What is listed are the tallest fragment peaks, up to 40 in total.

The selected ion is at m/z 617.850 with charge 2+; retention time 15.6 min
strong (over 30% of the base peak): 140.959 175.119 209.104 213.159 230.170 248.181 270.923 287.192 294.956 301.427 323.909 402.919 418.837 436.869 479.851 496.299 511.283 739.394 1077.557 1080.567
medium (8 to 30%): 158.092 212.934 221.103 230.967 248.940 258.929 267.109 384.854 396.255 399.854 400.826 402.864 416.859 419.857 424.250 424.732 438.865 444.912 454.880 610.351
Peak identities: 158.09 y1-NH3+; 175.12 y1+; 230.17 tag ion; 287.19 b1+; 396.26 a2+; 424.25 b2+; 496.30 y4+; 511.28 b3+; 610.35 b4+; 739.39 b5+
Interpretation: (+229.16)-GHSVEHALR, 0.99
Mods: a TMT 6/10/11-plex tag on the N-terminus | Chemical formula: C50[13C]4H88N17[15N]O15 | Bond coverage: 6 of 8 | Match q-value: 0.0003 | Protein match: Heat shock 70 kDa protein 12A (Hspa12a, Q8K0U4) | Protein positions: 418-426 | Protein's organism: Mus musculus | Observed mass: 1233.685 Da

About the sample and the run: The specimen is from Mus musculus. Sample conditions: run type: fraction series; material: hippocampus; time: 12 months of age; extract: RIPA-insoluble fraction (8 M urea, 2% SDS); tmt mix: wild type and N40K transgenic; fraction: 32. Enzyme used for proteolysis: trypsin. Instrument used: Q Exactive HF. Fragmentation used: HCD.